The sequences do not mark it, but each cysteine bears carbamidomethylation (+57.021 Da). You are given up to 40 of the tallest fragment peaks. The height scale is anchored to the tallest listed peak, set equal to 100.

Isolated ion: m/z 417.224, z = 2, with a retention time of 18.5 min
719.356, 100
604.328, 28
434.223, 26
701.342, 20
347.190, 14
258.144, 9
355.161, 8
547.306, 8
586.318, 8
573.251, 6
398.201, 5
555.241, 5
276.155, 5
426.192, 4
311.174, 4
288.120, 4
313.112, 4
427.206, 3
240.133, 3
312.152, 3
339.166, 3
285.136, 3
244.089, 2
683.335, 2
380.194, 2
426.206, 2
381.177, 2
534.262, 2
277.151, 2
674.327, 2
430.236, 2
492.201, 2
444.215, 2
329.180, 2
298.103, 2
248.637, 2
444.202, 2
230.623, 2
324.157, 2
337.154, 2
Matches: {"TVAGASAEK": "75%", "EKADELK picked at isotope +1": "5%"}
Fragment annotation for the leading candidate: 434.223 [y4], 347.190 [y3], 258.144 [y2-H2O], 276.155 [y2], 311.174 [b4-H2O], 329.180 [b4]

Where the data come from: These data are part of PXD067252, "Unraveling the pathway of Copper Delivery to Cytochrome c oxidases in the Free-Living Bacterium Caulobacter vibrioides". The analysed material came from Caulobacter vibrioides NA1000. Sample details: strain: NA1000; material: whole cells. Cleaved with trypsin. The experiment used timsTOF Pro as its mass spectrometer.